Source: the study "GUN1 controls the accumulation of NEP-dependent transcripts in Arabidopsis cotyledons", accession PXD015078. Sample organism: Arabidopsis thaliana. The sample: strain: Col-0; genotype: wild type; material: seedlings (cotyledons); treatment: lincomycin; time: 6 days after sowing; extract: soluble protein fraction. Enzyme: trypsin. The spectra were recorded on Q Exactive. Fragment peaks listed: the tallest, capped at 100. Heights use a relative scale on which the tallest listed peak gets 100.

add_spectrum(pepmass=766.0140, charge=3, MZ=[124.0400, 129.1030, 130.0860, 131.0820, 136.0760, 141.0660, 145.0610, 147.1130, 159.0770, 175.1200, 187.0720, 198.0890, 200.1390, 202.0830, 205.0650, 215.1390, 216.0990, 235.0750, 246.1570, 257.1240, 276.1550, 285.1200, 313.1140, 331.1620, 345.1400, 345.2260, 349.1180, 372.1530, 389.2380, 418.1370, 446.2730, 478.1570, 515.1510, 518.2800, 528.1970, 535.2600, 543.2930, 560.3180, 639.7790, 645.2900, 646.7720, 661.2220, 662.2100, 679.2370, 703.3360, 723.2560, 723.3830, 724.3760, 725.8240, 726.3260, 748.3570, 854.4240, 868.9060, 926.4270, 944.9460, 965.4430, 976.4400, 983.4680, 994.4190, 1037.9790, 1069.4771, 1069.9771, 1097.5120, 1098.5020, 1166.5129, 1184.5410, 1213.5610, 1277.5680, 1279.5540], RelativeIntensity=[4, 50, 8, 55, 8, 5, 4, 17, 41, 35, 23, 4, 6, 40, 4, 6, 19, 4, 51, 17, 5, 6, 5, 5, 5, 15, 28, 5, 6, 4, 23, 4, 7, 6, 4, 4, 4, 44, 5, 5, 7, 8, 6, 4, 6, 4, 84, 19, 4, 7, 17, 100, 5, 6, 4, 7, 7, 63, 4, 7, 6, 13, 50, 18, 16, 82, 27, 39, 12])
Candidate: SAGETDSTAAKPADDDM(+15.99)VELEK (prob. 0.90)
Modified residues: oxidation on M17
Chemical formula: C92H150N24O42S
Calculated mass: 2295.0060 Da
Mass error: +6.2 ppm
Bonds covered: 9 of 21
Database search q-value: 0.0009
Residues whose order the peaks leave open: S1-A2, T5-A10, P12-V18
Matched peaks:
129.1030  y1-H2O
130.0860  y1-NH3
131.0820  a2
141.0660  b2-H2O
147.1130  y1
159.0770  b2
198.0890  b3-H2O
216.0990  b3
276.1550  y2
331.1620  int(STAA)
345.1400  b4
389.2380  y3
518.2800  y4
703.3360  y12++
976.4400  y18++
1069.4771  y20++
1069.9771  y20++ isotope
1098.5020  b12-H2O
1213.5610  y11-CH4SO
1277.5680  y11